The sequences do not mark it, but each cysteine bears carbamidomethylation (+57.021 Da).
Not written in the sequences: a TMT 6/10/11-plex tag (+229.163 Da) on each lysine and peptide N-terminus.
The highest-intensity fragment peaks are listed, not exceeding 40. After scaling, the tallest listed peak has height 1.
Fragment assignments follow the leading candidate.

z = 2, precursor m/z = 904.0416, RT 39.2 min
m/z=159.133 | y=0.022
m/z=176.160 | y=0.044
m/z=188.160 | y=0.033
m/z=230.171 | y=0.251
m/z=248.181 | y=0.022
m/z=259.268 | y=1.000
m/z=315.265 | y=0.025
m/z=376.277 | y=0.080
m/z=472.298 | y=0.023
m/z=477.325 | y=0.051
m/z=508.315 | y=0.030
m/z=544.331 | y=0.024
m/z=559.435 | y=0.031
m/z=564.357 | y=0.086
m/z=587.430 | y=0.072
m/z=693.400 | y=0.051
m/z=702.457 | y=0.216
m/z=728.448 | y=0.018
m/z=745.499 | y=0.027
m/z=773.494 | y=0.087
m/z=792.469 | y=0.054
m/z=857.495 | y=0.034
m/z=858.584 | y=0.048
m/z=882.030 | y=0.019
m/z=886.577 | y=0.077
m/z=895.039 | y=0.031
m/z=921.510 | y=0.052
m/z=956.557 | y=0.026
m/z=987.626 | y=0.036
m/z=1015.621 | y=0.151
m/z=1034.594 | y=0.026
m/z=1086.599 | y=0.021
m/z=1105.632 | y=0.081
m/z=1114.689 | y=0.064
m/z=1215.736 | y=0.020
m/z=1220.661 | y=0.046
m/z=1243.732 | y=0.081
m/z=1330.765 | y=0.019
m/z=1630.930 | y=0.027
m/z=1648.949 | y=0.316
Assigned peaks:
mz,ion
376.277,y(1)
477.325,y(2)
564.357,y(3)
693.400,y(4)
792.469,y(5)
921.510,y(6)
1034.594,y(7)
1105.632,y(8)
1220.661,y(9)
587.430,b(1)
702.457,b(2)
773.494,b(3)
886.577,b(4)
1015.621,b(5)
508.315,b(5)++
1114.689,b(6)
1243.732,b(7)
1330.765,b(8)
559.435,a(1)
745.499,a(3)
858.584,a(4)
987.626,a(5)
1215.736,a(7)
895.039,precursor-H2O++
230.171,cleaved tag
What it could be:
  KDAIEVESTK	0.99
Chemical formula: C71[13C]12H142N15[15N]3O25
Calculated mass: 1806.0707 Da
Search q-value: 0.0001
Protein match: Methionine-binding lipoprotein MetQ (metQ, O32167)
Position in protein: 216-225
Order not shown by the fragments: none

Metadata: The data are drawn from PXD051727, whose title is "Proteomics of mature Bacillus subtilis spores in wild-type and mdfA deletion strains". The biological source of the sample is Bacillus subtilis PY79. Sample details: strain: PY79; material: mature spores; extract: high pH reversed-phase peptide fraction; fraction: 4. Cleaved with trypsin. Analysis was carried out on Orbitrap Fusion.